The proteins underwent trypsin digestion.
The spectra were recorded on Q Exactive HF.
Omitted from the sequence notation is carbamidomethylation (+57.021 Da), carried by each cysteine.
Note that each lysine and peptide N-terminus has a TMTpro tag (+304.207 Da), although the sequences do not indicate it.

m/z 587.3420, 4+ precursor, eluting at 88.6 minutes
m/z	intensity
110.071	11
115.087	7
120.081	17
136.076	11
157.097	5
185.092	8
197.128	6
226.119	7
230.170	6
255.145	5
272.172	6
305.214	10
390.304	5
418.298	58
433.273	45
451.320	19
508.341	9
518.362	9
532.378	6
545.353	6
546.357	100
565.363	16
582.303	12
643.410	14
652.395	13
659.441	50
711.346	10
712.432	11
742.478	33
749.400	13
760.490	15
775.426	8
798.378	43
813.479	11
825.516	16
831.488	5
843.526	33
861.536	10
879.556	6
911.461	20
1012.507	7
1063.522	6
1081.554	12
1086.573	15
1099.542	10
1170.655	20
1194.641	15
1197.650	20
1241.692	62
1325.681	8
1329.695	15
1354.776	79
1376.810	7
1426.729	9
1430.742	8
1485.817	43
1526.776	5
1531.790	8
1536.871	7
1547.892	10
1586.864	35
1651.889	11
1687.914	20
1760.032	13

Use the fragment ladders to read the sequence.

For the precursor at m/z 587.3420 in charge state 4+, the neutral mass is 2345.339 Da.

y series read C-terminus first; origin at water plus a proton (19.018):
y1 451.320: +432.302 = K(+304.21)
y2 508.341: +57.021 = G
y3 565.363: +57.022 = G
y4 652.395: +87.032 = S
y? 1170.655: +518.260 = residues left unassigned
y? 1241.692: +71.037 = A
y? 1354.776: +113.084 = L/I
y? 1485.817: +131.041 = M
y? 1586.864: +101.047 = T
y? 1687.914: +101.050 = T
Delta mass, final y ion to intact peptide (MH+): 658.43 = residues left unassigned

From a start of one proton (1.007), the b ions read from the N-terminal end:
b? 433.273: +432.266 = a gap that fits Q, or A + G, after taking off the terminal +304.21 (order open)
b? 546.357: +113.084 = L/I
b? 659.441: +113.084 = L/I
b? 760.490: +101.049 = T
b? 861.536: +101.046 = T
b? 1547.892: +686.356 = residues left unassigned

Across the two ladders, b 1547.892 to the complement of y 1170.655: 371.19 = residues left unassigned
Across the two ladders, b 1547.892 to the complement of y 652.395: 147.07 = F

The steps fix {432.266}LLTTMLA{371.19}FSGGK, where a mass stands for residues that they leave open. Mass does not tell L from I, so L stands for either.

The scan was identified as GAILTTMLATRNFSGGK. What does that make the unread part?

432.266 = [+304.2071]-GA (calculated 432.266)
371.19 = TRN (calculated 371.192)
Its calculated mass is 2345.339 Da, and the precursor gives 2345.339.

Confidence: near certain, 99%
Fragment matches: 451.320 y1 | 508.341 y2 | 565.363 y3 | 652.395 y4 | 1170.655 y8 | 1241.692 y9 | 1354.776 y10 | 1485.817 y11 | 1586.864 y12 | 1687.914 y13 | 433.273 b2 | 546.357 b3 | 659.441 b4 | 760.490 b5 | 861.536 b6 | 1547.892 b12 | 742.478 b5-H2O | 843.526 b6-H2O | 518.362 a3 | 120.081 immonium F | 305.214 tag ion